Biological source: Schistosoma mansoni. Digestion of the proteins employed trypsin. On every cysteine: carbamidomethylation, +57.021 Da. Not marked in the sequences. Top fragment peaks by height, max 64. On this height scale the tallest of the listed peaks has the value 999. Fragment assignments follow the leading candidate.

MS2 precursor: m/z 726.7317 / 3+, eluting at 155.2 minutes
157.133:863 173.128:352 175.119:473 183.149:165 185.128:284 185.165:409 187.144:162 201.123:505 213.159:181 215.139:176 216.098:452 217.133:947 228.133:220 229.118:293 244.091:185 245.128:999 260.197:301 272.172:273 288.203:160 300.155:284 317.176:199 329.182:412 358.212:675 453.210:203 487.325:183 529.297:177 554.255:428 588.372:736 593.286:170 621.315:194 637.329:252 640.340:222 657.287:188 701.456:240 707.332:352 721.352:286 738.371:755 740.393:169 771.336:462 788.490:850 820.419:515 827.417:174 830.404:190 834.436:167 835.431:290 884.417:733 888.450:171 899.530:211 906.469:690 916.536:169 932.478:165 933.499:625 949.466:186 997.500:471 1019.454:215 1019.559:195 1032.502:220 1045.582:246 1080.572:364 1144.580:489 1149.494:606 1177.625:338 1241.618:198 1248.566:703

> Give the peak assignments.
a2 157.13; b2 185.13; y3++ 187.14; y2 260.20; b3 300.16; int(QSI) 329.18; int(DLSH) 453.21; y4 487.33; y5 588.37; b6 637.33; y6 701.46; b7 738.37; y7 788.49; b8 835.43; b9-H2O 888.45; y8-NH3 899.53; b9 906.47; y8 916.54; b10 1019.56; y9 1045.58

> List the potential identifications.
AIDLSHTPALNEQSITNLLK
ID confidence: firm, 99%
Not ruled out: nothing close
Probably mixed in: VLPFLLNTDM(+15.99)FK, charge 2, m/z 727.39; its peaks: b2 213.16; y5 657.29; y6 771.34; y7 884.42; y8 997.50; y10 1241.62